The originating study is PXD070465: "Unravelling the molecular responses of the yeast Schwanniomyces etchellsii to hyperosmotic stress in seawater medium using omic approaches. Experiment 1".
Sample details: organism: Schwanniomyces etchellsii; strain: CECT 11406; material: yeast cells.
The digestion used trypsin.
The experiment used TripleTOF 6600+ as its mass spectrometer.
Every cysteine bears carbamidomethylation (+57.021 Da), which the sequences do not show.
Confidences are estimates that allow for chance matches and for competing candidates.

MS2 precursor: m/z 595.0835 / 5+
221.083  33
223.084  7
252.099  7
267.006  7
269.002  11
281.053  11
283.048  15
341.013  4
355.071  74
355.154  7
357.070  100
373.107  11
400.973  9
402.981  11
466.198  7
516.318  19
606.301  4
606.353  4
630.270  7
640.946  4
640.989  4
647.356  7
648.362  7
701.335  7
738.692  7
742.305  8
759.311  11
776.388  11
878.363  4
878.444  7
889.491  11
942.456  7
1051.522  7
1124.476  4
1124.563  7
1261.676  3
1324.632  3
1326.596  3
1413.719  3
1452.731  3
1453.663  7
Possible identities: {"QKDEEELSEEDQHLKDELEMLVER": "90%"}
PTMs: none | Chemical formula: C123H199N33O50S | Theoretical neutral mass: 2970.3764 Da | Matched intensity: 17% | Bonds covered: 7 of 23 | Observed mass: 2970.381 Da
Peak labels:
- 355.154: b3-NH3
- 516.318: y4
- 630.270: b5
- 647.356: y5
- 759.311: b6
- 776.388: y6
- 889.491: y7
- 942.456: y15²⁺